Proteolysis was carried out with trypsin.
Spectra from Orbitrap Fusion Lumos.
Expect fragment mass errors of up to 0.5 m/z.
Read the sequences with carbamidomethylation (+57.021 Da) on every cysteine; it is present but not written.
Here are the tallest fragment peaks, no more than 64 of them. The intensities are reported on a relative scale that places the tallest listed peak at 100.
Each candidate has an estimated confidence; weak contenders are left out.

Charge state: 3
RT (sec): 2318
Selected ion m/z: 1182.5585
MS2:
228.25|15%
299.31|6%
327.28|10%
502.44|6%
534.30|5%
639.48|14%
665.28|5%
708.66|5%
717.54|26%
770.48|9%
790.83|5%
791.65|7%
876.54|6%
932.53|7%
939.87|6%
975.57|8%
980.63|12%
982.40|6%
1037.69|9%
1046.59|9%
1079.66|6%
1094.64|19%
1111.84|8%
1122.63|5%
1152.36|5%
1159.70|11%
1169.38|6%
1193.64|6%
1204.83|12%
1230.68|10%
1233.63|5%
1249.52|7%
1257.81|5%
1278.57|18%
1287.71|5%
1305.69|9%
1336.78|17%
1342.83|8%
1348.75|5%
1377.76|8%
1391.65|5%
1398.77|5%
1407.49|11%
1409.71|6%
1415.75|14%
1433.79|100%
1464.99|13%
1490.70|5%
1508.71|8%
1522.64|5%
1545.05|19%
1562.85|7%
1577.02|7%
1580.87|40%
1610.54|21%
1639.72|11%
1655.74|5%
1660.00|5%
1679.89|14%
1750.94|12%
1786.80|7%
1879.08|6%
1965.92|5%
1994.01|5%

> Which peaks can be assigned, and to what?
y5 = 502.44; y6 = 639.48; y7 = 770.48; y9 = 980.63; y10 = 1037.69; y11 = 1094.64; y14 = 1336.78; y15 = 1433.79; y15++ = 717.54; y16 = 1580.87; y17 = 1679.89; y18 = 1750.94; y19 = 1879.08; y20 = 1994.01; y22++ = 1111.84; y23++ = 1169.38; y24++ = 1204.83; y25++ = 1278.57; y26++ = 1342.83; y27++ = 1407.49; y28++ = 1464.99; y29++ = 1545.05; y30++ = 1610.54; y31++ = 1660.00; b3 = 228.25; b4 = 327.28; b18 = 1965.92; b29++ = 1522.64; y15-H2O = 1415.75; y16-H2O = 1562.85; a4 = 299.31; a15 = 1639.72

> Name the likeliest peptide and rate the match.
#1 GGIVMCDEEFADDIDKAVFPGGQGGPLMHNIAGK	99%

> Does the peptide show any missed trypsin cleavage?
1 missed: after K16.